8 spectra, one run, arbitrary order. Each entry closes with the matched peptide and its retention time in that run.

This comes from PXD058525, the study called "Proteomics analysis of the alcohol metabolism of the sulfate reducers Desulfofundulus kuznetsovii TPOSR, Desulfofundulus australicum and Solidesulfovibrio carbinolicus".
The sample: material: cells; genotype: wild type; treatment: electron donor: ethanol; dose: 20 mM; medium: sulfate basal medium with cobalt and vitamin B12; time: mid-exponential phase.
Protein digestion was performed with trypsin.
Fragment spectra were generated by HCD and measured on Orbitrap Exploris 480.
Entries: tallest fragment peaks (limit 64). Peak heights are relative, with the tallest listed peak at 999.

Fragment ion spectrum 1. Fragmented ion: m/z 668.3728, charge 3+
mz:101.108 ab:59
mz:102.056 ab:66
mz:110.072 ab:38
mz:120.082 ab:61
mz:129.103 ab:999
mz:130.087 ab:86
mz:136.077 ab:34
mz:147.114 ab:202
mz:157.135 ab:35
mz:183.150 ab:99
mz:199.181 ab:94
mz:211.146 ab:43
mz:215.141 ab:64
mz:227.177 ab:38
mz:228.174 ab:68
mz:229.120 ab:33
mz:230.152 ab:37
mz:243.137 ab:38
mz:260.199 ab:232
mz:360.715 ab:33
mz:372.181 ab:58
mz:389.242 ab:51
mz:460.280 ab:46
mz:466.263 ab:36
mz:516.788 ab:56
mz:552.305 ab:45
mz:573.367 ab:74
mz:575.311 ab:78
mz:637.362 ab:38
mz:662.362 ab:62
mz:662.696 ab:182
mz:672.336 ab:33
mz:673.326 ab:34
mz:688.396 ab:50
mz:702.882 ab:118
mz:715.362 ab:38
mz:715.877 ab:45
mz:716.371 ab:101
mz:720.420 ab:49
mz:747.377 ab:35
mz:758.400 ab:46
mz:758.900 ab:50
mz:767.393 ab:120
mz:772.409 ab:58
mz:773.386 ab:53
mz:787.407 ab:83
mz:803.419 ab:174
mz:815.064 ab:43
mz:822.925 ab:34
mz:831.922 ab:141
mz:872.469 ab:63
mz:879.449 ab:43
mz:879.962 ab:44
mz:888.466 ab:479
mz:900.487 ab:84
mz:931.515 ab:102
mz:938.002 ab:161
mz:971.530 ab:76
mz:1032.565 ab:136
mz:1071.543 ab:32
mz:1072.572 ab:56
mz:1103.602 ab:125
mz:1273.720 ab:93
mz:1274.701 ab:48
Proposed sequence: KVLEEMGLATKDDIAELK
Estimated confidence: good, 90%
Alternative assignments: none close
Labelled peaks: 147.114 = y1, 260.199 = y2, 389.242 = y3, 460.280 = y4, 573.367 = y5, 688.396 = y6, 803.419 = y7, 931.515 = y8, 466.263 = y8(2+), 1032.565 = y9, 516.788 = y9(2+), 1103.602 = y10, 552.305 = y10(2+), 1273.720 = y12, 637.362 = y12(2+), 702.882 = y13(2+), 767.393 = y14(2+), 831.922 = y15(2+), 888.466 = y16(2+), 938.002 = y17(2+), 228.174 = b2, 787.407 = b7, 900.487 = b8, 971.530 = b9, 1072.572 = b10, 715.877 = b13(2+), 772.409 = b14(2+), 129.103 = y1-H2O, 130.087 = y1-NH3, 758.400 = y14-H2O(2+), 822.925 = y15-H2O(2+), 879.449 = y16-H2O(2+), 879.962 = y16-NH3(2+), 211.146 = b2-NH3, 101.108 = a1, 662.362 = parent-H2O(3+), 662.696 = parent-NH3(3+), 215.141 = internal LE-CO, 229.120 = internal DI, 230.152 = internal TK, 243.137 = internal LE, 372.181 = internal LEE, 102.056 = E immonium, 758.900 = y14-H2O(2+) M+1
Elution time: 26.0 minutes

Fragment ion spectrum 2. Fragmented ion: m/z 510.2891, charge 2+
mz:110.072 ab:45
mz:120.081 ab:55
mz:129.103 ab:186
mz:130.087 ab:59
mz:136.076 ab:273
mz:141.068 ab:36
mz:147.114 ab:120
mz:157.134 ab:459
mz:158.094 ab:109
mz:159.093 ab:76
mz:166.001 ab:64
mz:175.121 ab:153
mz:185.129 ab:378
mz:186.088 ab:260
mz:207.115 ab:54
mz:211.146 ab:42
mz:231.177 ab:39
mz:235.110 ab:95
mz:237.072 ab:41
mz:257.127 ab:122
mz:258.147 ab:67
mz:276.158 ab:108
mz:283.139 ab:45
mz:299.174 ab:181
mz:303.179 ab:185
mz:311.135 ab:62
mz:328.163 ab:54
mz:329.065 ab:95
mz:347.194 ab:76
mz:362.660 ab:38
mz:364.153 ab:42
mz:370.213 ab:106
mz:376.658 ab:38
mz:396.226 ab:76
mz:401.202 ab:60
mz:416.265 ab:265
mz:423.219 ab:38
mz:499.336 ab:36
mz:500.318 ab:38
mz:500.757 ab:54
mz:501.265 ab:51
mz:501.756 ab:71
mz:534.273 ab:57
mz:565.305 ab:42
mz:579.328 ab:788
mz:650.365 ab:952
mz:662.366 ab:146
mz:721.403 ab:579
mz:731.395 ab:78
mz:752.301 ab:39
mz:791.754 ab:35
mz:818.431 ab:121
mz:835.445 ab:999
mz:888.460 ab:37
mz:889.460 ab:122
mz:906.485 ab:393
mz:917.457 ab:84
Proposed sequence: LANAAYLGAR
Estimated confidence: firm, 99%
Alternative assignments: none close
Labelled peaks: 175.121 = y1, 303.179 = y3, 416.265 = y4, 579.328 = y5, 650.365 = y6, 721.403 = y7, 835.445 = y8, 906.485 = y9, 185.129 = b2, 299.174 = b3, 370.213 = b4, 158.094 = y1-NH3, 889.460 = y9-NH3, 157.134 = a2, 186.088 = internal AN, 207.115 = internal AY-CO, 235.110 = internal AY, 257.127 = internal ANA, 328.163 = internal ANAA, 136.076 = Y immonium
Elution time: 16.7 minutes

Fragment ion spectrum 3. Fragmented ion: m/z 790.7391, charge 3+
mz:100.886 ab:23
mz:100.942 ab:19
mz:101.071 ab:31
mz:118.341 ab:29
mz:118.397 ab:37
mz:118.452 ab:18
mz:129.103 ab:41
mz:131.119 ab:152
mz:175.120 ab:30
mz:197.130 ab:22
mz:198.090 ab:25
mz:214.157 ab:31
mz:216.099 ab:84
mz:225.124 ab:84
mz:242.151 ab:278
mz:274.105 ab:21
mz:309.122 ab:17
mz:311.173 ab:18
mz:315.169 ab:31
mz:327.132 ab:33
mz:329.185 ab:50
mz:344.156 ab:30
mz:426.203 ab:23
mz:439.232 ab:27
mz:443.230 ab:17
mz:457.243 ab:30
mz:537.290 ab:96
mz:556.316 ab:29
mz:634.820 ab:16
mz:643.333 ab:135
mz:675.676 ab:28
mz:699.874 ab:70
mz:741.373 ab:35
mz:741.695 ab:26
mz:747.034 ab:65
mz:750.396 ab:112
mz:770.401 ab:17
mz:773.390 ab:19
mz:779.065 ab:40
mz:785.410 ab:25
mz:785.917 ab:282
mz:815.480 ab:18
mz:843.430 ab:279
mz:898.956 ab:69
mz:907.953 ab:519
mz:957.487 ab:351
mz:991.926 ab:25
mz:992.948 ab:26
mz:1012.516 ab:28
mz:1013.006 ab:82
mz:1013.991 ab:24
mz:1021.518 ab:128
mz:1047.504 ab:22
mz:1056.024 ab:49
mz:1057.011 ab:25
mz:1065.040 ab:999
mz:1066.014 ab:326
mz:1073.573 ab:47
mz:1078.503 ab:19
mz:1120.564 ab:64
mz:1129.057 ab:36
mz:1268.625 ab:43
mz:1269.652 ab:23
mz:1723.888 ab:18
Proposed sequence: IQSQVEDATLPDEESVNRLAR
Estimated confidence: firm, 99%
Alternative assignments: none close
Labelled peaks: 175.120 = y1, 815.480 = y7, 1073.573 = y9, 537.290 = y9(2+), 643.333 = y11(2+), 699.874 = y12(2+), 750.396 = y13(2+), 785.917 = y14(2+), 843.430 = y15(2+), 907.953 = y16(2+), 957.487 = y17(2+), 1021.518 = y18(2+), 1065.040 = y19(2+), 1129.057 = y20(2+), 242.151 = b2, 329.185 = b3, 457.243 = b4, 556.316 = b5, 1268.625 = y11-NH3, 634.820 = y11-NH3(2+), 898.956 = y16-H2O(2+), 1012.516 = y18-H2O(2+), 1013.006 = y18-NH3(2+), 1056.024 = y19-H2O(2+), 1120.564 = y20-NH3(2+), 225.124 = b2-NH3, 311.173 = b3-H2O, 439.232 = b4-H2O, 214.157 = a2, 198.090 = internal QS-H2O, 216.099 = internal QS, 315.169 = internal SQV, 344.156 = internal QSQ, 443.230 = internal QSQV, 101.071 = Q immonium
Elution time: 24.2 minutes

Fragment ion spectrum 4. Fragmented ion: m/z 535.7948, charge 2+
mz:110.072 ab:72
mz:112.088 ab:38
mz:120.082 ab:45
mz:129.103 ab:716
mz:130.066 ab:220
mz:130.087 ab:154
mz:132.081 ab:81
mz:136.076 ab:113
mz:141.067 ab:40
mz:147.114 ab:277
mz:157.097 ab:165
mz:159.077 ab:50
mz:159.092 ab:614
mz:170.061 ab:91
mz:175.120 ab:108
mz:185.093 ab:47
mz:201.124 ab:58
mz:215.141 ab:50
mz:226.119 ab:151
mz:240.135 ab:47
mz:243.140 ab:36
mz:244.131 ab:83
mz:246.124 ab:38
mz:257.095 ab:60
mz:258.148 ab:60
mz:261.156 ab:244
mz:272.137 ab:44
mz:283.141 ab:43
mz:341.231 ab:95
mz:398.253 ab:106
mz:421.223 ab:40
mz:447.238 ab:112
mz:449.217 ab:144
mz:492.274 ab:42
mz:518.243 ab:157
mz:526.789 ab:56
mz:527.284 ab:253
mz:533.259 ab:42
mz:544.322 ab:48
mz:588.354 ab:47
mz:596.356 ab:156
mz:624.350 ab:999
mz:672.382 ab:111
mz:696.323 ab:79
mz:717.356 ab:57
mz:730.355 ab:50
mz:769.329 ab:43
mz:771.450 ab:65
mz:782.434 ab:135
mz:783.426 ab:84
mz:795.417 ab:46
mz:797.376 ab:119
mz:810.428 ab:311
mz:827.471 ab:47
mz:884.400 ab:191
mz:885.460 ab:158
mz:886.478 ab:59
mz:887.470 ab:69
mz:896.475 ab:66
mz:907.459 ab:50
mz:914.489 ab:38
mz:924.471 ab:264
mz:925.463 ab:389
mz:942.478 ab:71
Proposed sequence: RALGPEWNK
Estimated confidence: firm, 99%
Alternative assignments: none close
Labelled peaks: 147.114 = y1, 261.156 = y2, 447.238 = y3, 730.355 = y6, 341.231 = b3, 398.253 = b4, 624.350 = b6, 810.428 = b7, 924.471 = b8, 129.103 = y1-H2O, 130.087 = y1-NH3, 244.131 = y2-NH3, 896.475 = y8-H2O, 596.356 = a6, 782.434 = a7, 526.789 = parent-H2O(2+), 527.284 = parent-NH3(2+), 112.088 = R-NH3 immonium, 159.092 = W immonium
Elution time: 13.2 minutes

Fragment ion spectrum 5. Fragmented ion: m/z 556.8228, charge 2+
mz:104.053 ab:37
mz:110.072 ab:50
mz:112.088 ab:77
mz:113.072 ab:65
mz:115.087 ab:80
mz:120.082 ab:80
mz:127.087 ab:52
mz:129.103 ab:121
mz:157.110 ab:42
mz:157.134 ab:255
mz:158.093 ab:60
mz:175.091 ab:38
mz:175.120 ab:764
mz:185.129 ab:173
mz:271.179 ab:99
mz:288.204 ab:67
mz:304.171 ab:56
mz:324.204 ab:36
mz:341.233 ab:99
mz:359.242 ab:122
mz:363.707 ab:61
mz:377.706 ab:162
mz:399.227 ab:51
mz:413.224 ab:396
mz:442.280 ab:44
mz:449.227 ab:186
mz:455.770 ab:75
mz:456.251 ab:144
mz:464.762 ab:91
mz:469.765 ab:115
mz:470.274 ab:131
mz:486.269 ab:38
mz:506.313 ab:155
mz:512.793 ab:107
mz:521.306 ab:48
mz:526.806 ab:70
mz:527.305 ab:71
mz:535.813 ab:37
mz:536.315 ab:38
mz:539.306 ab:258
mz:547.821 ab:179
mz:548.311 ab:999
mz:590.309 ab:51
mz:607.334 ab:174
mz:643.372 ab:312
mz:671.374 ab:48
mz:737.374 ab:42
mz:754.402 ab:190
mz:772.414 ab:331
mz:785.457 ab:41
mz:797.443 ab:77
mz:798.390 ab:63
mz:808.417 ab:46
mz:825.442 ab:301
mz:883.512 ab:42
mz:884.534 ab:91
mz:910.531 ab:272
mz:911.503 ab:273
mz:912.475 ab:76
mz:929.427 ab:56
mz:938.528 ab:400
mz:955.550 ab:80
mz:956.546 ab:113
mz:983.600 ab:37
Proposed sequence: ALREHFAIR
Estimated confidence: firm, 99%
Alternative assignments: none close
Labelled peaks: 175.120 = y1, 288.204 = y2, 359.242 = y3, 506.313 = y4, 643.372 = y5, 772.414 = y6, 464.762 = y7(2+), 521.306 = y8(2+), 185.129 = b2, 341.233 = b3, 470.274 = b4, 607.334 = b5, 304.171 = b5(2+), 754.402 = b6, 377.706 = b6(2+), 825.442 = b7, 413.224 = b7(2+), 938.528 = b8, 469.765 = b8(2+), 157.110 = y1-H2O, 158.093 = y1-NH3, 271.179 = y2-NH3, 456.251 = y7-NH3(2+), 512.793 = y8-NH3(2+), 324.204 = b3-NH3, 590.309 = b5-NH3, 737.374 = b6-NH3, 808.417 = b7-NH3, 157.134 = a2, 442.280 = a4, 797.443 = a7, 910.531 = a8, 547.821 = parent-H2O(2+), 548.311 = parent-NH3(2+), 110.072 = H immonium, 112.088 = R-NH3 immonium, 120.082 = F immonium
Elution time: 12.5 minutes

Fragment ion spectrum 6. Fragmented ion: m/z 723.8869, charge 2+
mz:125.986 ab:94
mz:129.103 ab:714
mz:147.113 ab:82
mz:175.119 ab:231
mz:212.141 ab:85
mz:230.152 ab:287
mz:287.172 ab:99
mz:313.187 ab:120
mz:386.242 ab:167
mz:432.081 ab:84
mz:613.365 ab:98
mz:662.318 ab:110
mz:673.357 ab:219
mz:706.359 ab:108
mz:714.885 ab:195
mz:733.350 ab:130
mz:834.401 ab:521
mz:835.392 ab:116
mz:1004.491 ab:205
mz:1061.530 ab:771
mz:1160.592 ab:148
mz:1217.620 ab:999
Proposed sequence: TKGVGGITAAEATDR
Estimated confidence: firm, 99%
Alternative assignments: none close
Labelled peaks: 175.119 = y1, 662.318 = y6, 733.350 = y7, 834.401 = y8, 1004.491 = y10, 1061.530 = y11, 1160.592 = y12, 1217.620 = y13, 673.357 = y14(2+), 230.152 = b2, 287.172 = b3, 386.242 = b4, 613.365 = b7, 212.141 = b2-H2O, 714.885 = parent-H2O(2+)
Elution time: 12.1 minutes

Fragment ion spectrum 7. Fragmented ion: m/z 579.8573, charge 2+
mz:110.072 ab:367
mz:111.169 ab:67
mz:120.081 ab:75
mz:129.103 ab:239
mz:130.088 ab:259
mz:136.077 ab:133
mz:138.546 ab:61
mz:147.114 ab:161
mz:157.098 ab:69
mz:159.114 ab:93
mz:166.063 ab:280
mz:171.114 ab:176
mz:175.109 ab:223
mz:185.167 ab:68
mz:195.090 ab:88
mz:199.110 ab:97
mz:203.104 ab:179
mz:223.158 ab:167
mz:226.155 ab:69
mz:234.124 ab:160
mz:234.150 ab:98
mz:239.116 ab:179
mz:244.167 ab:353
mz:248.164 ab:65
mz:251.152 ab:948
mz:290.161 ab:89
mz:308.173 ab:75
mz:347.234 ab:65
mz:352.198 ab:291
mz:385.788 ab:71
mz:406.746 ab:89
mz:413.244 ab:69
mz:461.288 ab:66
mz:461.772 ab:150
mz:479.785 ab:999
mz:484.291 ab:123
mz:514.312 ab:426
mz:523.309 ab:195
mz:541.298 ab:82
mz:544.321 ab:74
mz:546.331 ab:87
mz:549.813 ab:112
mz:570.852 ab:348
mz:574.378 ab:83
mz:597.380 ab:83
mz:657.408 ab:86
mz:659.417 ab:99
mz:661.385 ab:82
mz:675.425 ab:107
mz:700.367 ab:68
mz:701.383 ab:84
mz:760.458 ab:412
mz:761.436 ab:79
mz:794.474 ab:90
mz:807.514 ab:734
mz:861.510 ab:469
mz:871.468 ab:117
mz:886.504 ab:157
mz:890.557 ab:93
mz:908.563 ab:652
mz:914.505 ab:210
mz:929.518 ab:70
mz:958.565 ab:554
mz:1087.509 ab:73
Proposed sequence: IHTPLLHLSK
Estimated confidence: firm, 99%
Alternative assignments: none close
Labelled peaks: 147.114 = y1, 234.150 = y2, 347.234 = y3, 484.291 = y4, 597.380 = y5, 807.514 = y7, 908.563 = y8, 523.309 = y9(2+), 251.152 = b2, 352.198 = b3, 675.425 = b6, 406.746 = b7(2+), 129.103 = y1-H2O, 130.088 = y1-NH3, 890.557 = y8-H2O, 514.312 = y9-H2O(2+), 544.321 = b5-H2O, 657.408 = b6-H2O, 794.474 = b7-H2O, 223.158 = a2, 570.852 = parent-H2O(2+), 171.114 = internal TP-CO, 199.110 = internal TP, 239.116 = internal HT, 461.288 = internal PLLH, 574.378 = internal PLLHL, 110.072 = H immonium
Further peaks fit a co-eluting peptide: TTPTTLQIGTK [z=2] - 203.104 = b2, 248.164 = y2, 546.331 = y5, 659.417 = y6, 760.458 = y7, 861.510 = y8, 958.565 = y9
Elution time: 16.5 minutes

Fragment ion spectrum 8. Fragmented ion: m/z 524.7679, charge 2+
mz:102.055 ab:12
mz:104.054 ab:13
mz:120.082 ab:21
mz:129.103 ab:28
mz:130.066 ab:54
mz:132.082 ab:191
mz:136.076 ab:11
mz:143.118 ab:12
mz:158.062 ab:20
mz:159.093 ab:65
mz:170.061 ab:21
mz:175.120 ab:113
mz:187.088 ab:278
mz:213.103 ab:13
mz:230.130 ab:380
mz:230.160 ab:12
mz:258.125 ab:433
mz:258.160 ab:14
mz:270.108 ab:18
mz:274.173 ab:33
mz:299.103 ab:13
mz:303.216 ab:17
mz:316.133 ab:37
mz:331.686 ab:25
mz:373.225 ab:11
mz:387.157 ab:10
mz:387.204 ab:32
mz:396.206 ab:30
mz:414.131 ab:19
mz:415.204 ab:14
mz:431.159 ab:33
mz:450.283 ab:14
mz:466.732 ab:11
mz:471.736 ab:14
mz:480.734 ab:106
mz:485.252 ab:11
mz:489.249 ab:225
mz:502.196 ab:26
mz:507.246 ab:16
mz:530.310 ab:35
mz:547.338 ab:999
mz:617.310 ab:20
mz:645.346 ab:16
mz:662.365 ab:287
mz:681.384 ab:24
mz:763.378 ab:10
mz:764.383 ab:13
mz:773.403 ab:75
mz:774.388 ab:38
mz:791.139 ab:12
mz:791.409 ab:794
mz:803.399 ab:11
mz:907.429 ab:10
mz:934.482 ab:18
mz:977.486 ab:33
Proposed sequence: AWEDPFKR
Estimated confidence: firm, 99%
Alternative assignments: none close
Labelled peaks: 175.120 = y1, 303.216 = y2, 450.283 = y3, 547.338 = y4, 274.173 = y4(2+), 662.365 = y5, 331.686 = y5(2+), 791.409 = y6, 396.206 = y6(2+), 977.486 = y7, 489.249 = y7(2+), 258.125 = b2, 502.196 = b4, 530.310 = y4-NH3, 773.403 = y6-H2O, 774.388 = y6-NH3, 387.204 = y6-H2O(2+), 480.734 = y7-NH3(2+), 230.130 = a2, 316.133 = internal WE, 373.225 = internal PFK, 431.159 = internal WED, 102.055 = E immonium, 120.082 = F immonium, 159.093 = W immonium
Elution time: 23.5 minutes